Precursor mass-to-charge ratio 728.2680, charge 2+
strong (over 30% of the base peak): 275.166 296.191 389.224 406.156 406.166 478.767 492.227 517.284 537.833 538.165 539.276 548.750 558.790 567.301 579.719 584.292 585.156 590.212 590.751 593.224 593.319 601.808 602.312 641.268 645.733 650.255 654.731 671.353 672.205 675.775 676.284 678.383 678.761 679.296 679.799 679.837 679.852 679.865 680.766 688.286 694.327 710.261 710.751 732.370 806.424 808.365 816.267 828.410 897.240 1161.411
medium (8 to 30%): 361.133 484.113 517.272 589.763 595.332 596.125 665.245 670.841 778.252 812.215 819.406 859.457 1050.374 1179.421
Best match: FEEY(+79.97)EWC(+57.02)GQK, 0.90
Mods: phosphorylation on Y4 and carbamidomethylation on C7 | Explained intensity: 15% | Backbone bonds with an ion: 5 of 9 | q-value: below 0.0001 | Protein: E3 ubiquitin-protein ligase RNF220 (RNF220, Q5VTB9) | Location: 353-362 | Observed mass: 1454.521 Da
Explained peaks:
- 654.731: y9²⁺
- 492.227: y4
- 275.166: y2
- 590.212: y8²⁺
- 406.166: b3
- 1161.411: y8-H2O
- 645.733: y9-H2O²⁺
- 1050.374: y7
- 1179.421: y8

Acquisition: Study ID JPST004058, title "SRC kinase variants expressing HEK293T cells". The sample was sourced from Homo sapiens. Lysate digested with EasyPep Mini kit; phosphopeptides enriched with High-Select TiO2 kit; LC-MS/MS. Recorded for this sample: strain: HEK293T; material: cell lysate; extract: TiO2 phosphopeptide enrichment. Protease for the digest: trypsin.